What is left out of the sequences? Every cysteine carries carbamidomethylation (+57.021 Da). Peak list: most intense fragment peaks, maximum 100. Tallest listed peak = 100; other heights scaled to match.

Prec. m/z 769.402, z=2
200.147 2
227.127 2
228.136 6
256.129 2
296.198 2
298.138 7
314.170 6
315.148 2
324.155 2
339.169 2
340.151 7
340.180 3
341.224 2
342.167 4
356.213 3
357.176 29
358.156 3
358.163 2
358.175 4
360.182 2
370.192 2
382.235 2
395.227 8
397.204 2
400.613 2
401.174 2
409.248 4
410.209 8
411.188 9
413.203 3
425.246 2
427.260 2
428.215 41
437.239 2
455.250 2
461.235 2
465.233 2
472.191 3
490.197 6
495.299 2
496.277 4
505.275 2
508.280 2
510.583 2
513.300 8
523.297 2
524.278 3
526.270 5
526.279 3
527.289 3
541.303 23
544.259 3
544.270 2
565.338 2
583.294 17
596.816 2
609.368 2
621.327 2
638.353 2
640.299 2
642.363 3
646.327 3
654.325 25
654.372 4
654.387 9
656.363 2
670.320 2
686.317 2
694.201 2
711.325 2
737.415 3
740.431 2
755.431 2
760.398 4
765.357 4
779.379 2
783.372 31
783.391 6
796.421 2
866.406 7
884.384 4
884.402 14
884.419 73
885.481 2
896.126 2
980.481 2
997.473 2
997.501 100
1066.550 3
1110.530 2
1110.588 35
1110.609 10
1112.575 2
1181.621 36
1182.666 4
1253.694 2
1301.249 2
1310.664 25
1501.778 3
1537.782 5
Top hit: NLEAILTEAGMTFK, 0.99
Modifications: none; Chemical formula: C68H112N16O22S; Share of listed intensity explained: 73%; Bonds covered: 10 of 13; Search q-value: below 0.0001; Protein's organism: Chryseobacterium nematophagum; Neutral mass: 1536.789 Da; Stretches of unproven order: N1-L2, T12-K14
Fragment annotation:
395.227  y3
526.270  y4
583.294  y5
654.325  y6
783.372  y7
884.419  y8
997.501  y9
1110.588  y10
1181.621  y11
1310.664  y12
228.136  b2
357.176  b3
428.215  b4
541.303  b5
654.387  b6
755.431  b7
765.357  y7-H2O
866.406  y8-H2O
980.481  y9-NH3
339.169  b3-H2O
340.151  b3-NH3
410.209  b4-H2O
411.188  b4-NH3
523.297  b5-H2O
524.278  b5-NH3
737.415  b7-H2O
513.300  a5
760.398  p-H2O^2+
314.170  internal LEA

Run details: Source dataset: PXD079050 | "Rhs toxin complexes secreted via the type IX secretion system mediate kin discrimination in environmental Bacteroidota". Derived from Chryseobacterium nematophagum. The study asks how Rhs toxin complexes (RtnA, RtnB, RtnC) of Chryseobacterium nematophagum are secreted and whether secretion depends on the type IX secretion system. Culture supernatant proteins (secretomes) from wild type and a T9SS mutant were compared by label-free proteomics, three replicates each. Recorded for this sample: material: culture supernatant (secreted proteins); time: overnight culture; extract: TCA precipitation. Protease used: trypsin. Measured on timsTOF HT.